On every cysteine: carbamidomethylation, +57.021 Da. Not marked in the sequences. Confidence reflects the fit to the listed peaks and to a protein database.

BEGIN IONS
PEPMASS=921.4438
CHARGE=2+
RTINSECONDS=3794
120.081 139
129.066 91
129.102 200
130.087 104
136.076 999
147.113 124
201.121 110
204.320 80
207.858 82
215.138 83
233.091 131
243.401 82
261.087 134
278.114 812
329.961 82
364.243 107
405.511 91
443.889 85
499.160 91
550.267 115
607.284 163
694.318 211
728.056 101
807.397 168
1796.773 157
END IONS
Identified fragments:
y1+ +K	147.113
y5+	550.267
y7+ +SG	694.318
y8+ +L	807.397
b2+ +YN	278.114
y1-H2O+	129.102
y1-NH3+	130.087
b2-NH3+	261.087
internal IS	201.121
Imm-Y	136.076
Sequence: YNISEEWLLSGNGTMK, 0.90
Mods: none; Molecular formula: C81H124N20O27S; Mass error: +3.5 ppm; Share of listed intensity explained: 66%; Bonds covered: 5 of 15; Protein: Peptidase S24 (FUT82_12545, A0AAE6IWX2); Precursor neutral mass: 1840.873 Da; Order not fixed by the main ion series: Y1-N2, I3-L8, S10-G11, N12-M15

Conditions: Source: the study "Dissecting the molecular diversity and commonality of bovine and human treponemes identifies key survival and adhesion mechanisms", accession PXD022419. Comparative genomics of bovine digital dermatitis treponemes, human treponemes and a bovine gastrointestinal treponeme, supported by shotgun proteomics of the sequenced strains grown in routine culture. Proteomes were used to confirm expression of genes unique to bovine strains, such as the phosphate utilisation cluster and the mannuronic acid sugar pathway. Conditions of this sample: material: cell pellet. The proteins underwent trypsin digestion. Tandem mass spectra were obtained on Q Exactive.